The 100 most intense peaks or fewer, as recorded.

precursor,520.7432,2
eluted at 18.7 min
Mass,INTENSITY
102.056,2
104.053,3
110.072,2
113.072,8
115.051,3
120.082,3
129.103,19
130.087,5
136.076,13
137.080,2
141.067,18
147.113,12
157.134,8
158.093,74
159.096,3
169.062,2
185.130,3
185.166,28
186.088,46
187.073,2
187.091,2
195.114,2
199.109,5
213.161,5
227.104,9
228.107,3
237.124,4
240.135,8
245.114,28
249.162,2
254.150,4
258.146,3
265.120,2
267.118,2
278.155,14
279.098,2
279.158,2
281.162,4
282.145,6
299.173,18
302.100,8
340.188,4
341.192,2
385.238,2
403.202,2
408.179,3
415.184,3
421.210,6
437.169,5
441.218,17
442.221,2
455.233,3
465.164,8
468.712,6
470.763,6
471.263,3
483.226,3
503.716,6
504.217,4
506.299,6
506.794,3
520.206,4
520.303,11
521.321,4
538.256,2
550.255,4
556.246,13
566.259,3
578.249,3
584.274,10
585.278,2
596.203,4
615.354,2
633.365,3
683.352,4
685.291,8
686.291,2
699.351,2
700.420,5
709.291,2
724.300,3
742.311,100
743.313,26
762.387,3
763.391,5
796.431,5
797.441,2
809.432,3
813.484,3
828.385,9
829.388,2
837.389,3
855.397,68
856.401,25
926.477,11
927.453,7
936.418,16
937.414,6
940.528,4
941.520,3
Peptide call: NALGEDYMK, probability 0.99
PTMs: none
Calculated monoisotopic mass: 1039.4644 Da
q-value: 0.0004
From protein: Adenylylsulfate reductase subunit A (SAMN02745219_03058, A0A1M6L506)
Observed mass: 1039.472 Da
Marked peaks:
| m/z | ion |
|---|---|
| 102.056 | Imm-E |
| 104.053 | Imm-M |
| 129.103 | y1-H2O |
| 130.087 | y1-NH3 |
| 136.076 | Imm-Y |
| 137.080 | Imm-Y isotope |
| 147.113 | y1 |
| 157.134 | int AL-CO |
| 158.093 | a2 |
| 159.096 | a2 isotope |
| 169.062 | b2-NH3 |
| 185.130 | int AL |
| 186.088 | b2 |
| 187.073 | int GE |
| 187.091 | b2 isotope |
| 278.155 | y2 |
| 279.098 | int DY |
| 279.158 | y2 isotope |
| 281.162 | b3-H2O |
| 282.145 | b3-NH3 |
| 299.173 | b3 |
| 302.100 | int GED |
| 415.184 | int LGED |
| 441.218 | y3 |
| 442.221 | y3 isotope |
| 465.164 | int GEDY |
| 556.246 | y4 |
| 685.291 | y5 |
| 686.291 | y5 isotope |
| 724.300 | y6-H2O |
| 742.311 | y6 |
| 743.313 | y6 isotope |
| 837.389 | y7-H2O |
| 855.397 | y7 |
| 856.401 | y7 isotope |

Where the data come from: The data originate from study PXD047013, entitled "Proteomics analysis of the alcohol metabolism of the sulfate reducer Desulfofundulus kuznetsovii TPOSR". In terms of species, the sample is from Desulfofundulus sp. TPOSR. Peptides were produced with trypsin as the protease. Instrument: Orbitrap Exploris 480; fragmentation: HCD.